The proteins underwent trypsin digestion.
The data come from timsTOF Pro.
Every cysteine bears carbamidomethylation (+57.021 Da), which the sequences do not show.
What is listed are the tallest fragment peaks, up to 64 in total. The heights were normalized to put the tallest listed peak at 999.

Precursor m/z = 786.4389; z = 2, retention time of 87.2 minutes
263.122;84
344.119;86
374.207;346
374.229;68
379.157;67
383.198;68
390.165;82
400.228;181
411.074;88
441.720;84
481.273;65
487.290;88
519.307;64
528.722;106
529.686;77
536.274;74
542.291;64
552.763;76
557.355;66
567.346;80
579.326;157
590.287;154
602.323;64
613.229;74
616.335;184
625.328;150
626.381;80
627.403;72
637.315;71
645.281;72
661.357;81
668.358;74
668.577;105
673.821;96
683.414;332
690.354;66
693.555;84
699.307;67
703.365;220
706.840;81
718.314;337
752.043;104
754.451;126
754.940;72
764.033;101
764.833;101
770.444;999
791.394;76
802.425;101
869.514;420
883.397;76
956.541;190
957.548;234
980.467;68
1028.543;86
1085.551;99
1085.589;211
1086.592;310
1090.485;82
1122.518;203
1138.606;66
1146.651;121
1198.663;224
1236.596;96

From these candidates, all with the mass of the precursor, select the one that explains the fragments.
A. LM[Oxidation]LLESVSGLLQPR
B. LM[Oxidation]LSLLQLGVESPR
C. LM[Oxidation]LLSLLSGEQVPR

Candidate A: LM[Oxidation]LLESVSGLLQPR.

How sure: near certain
Ions assigned:
ion	m/z
y7+	770.444
y8+	869.514
b3+	374.207
y6+	683.414
y11+	1198.663
b6+	703.365
y10+	1085.589
y9+	956.541
b5+	616.335
y3+	400.228
b7+	802.425
b4+	487.290
y5+	626.381
y3-NH3+	383.198